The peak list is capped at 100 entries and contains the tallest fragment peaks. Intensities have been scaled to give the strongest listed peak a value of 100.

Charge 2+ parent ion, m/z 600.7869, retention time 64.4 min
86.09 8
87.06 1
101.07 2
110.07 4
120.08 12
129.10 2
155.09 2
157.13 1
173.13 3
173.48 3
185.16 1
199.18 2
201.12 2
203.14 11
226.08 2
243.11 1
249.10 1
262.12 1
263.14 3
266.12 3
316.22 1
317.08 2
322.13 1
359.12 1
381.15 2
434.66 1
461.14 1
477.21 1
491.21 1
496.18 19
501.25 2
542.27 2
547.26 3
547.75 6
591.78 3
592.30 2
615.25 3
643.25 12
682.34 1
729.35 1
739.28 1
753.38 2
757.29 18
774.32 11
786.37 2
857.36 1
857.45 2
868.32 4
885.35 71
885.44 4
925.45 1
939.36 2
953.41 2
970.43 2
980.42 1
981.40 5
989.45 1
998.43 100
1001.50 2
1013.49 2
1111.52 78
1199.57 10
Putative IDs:
1. HQDDFNQLLA (99%)
Elemental formula: C52H77N15O18; Precursor error: +1.8 ppm; Matched intensity: 82%; Cleavages seen: 8 of 9; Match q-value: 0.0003; Organism: Homo sapiens; Observed mass: 1199.559 Da
Peaks accounted for: 87.06: N immonium, 101.07: Q immonium, 110.07: H immonium, 120.08: F immonium, 203.14: y2+, 243.11: int NQ, 249.10: b2-NH3+, 262.12: int FN, 266.12: b2+, 316.22: y3+, 322.13: b5++, 359.12: int QDD, 381.15: b3+, 434.66: b7-NH3++, 491.21: b8-NH3++, 496.18: b4+, 547.26: b9-H2O++, 547.75: b9-NH3++, 591.78: parent-H2O++, 615.25: a5+, 643.25: b5+, 739.28: b6-H2O+, 757.29: b6+, 868.32: b7-NH3+, 885.35: b7+, 970.43: a8+, 980.42: b8-H2O+, 981.40: b8-NH3+, 998.43: b8+, 1111.52: b9+

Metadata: Organism(s): Homo sapiens. Sample conditions: run type: fraction series; strain: SK-N-MC expressing HLA-A*02:01; material: cells; health: Ewing sarcoma; treatment: untreated; extract: HLA class I peptides (bb7.2 immunoprecipitation); fraction: 1. These peptides were analyzed without prior protease digestion. The mass spectrometer used for acquisition was Orbitrap Fusion.